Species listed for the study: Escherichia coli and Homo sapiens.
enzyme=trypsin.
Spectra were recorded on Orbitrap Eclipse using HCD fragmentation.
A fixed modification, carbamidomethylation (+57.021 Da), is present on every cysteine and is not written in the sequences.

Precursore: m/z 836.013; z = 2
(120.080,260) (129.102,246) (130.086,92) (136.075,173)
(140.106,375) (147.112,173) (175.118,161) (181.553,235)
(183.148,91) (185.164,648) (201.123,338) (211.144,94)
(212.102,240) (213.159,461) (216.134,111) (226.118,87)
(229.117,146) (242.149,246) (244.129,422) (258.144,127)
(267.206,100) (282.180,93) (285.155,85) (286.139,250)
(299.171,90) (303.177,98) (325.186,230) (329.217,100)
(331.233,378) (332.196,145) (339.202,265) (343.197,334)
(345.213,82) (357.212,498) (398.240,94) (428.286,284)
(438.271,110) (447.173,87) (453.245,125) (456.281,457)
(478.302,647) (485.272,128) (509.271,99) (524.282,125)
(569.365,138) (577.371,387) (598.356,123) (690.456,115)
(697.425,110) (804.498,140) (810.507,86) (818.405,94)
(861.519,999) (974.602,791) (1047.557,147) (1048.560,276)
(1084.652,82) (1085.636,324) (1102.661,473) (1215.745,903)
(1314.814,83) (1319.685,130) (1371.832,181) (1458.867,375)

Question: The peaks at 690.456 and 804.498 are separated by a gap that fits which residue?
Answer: Measured gap 114.042 versus residue mass 114.043: a match to asparagine (N).

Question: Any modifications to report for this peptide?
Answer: Yes - propionylation on K14.

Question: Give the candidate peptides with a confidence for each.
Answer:
#1 VISGVLQLGNIVFK(prop)K [90%]

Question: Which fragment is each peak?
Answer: 147.112 -> y1, 331.233 -> y2, 478.302 -> y3, 577.371 -> y4, 690.456 -> y5, 804.498 -> y6, 861.519 -> y7, 974.602 -> y8, 1102.661 -> y9, 1215.745 -> y10, 1314.814 -> y11, 1371.832 -> y12, 1458.867 -> y13, 213.159 -> b2, 357.212 -> b4, 456.281 -> b5, 569.365 -> b6, 697.425 -> b7, 810.507 -> b8, 129.102 -> y1-H2O, 130.086 -> y1-NH3, 1085.636 -> y9-NH3, 282.180 -> b3-H2O, 339.202 -> b4-H2O, 438.271 -> b5-H2O, 185.164 -> a2, 329.217 -> a4, 428.286 -> a5, 201.123 -> IS internal, 226.118 -> SGV-H2O internal, 242.149 -> LQ internal, 244.129 -> SGV internal, 258.144 -> ISG internal, 285.155 -> LGN internal, 299.171 -> QLG internal, 332.196 -> FK(prop) internal, 398.240 -> GVLQ internal, 120.080 -> imm(F)

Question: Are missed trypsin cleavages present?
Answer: No missed cleavages.

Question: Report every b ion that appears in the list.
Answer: b2, b4, b5, b6, b7 and b8.

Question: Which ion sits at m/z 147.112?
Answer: m/z 147.112 is labelled y1, which refers to the last residue (K), charge 1+.